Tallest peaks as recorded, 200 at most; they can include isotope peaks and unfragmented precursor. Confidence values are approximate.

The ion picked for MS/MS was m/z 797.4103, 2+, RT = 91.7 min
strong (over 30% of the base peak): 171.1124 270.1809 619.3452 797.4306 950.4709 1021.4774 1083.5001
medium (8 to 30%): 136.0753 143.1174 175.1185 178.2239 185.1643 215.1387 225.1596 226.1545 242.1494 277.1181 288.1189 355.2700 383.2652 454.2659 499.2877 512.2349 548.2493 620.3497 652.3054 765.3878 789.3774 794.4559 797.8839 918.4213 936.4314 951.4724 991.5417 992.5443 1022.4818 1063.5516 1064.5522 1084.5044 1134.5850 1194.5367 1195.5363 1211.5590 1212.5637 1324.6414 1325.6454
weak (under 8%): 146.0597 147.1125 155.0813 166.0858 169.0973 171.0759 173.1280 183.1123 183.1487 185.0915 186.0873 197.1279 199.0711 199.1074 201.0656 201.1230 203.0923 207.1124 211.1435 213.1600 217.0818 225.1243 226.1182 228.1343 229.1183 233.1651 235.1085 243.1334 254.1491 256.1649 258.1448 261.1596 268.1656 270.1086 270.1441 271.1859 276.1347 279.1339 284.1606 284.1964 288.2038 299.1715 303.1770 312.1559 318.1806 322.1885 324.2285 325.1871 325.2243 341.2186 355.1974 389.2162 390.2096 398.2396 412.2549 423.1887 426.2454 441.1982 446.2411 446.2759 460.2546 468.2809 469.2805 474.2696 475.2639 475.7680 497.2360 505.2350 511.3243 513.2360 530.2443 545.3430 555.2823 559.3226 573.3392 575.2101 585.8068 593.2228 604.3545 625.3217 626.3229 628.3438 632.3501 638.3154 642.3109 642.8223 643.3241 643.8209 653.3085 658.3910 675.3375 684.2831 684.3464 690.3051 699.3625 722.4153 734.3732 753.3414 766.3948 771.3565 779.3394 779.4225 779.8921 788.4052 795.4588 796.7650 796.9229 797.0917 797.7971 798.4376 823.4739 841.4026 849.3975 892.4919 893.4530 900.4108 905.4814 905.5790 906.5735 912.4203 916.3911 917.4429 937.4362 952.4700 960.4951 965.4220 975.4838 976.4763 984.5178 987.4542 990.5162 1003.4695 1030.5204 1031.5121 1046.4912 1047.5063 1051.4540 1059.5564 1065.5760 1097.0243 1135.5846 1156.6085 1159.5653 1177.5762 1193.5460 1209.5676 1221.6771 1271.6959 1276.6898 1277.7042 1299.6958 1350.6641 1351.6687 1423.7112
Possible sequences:
1. VAVIQFSDDPKVEF (confidence 0.99)
Precursor mass error: -1.6 ppm
Share of listed intensity explained: 32%
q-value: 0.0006
Measured neutral mass: 1592.806 Da
Explained peaks: y5 (619.3452), b3 (270.1809), y9 (1083.5001), b2 (171.1124), y10 (1211.5590), y8 (936.4314), y11 (1324.6414), y10-NH3 (1194.5367), y9 M+1 (1084.5044), y10 M+1 (1212.5637), y5 M+1 (620.3497), a2 (143.1174), y11 M+1 (1325.6454), a4 (355.2700), y8-H2O (918.4213), internal-PKVE (454.2659), b4 (383.2652), y2-H2O (277.1181), y10-NH3 M+1 (1195.5363), y8 M+1 (937.4362), internal-PKV (325.2243), y10-H2O (1193.5460), b5 (511.3243), b12 (1299.6958), b9 (975.4838), y6 (734.3732), y7 (849.3975), internal-VIQ (341.2186), y1 (166.0858), b6 (658.3910), b3 M+1 (271.1859), internal-AVIQ (412.2549), y12 (1423.7112), internal-AVI (284.1964), internal-IQF (389.2162), a12 (1271.6959), p-H2O 2+ (788.4052)

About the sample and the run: In terms of species, the sample is from Homo sapiens. Proteolytic enzyme: trypsin. Note that the data were acquired on Orbitrap Fusion Lumos with HCD fragmentation.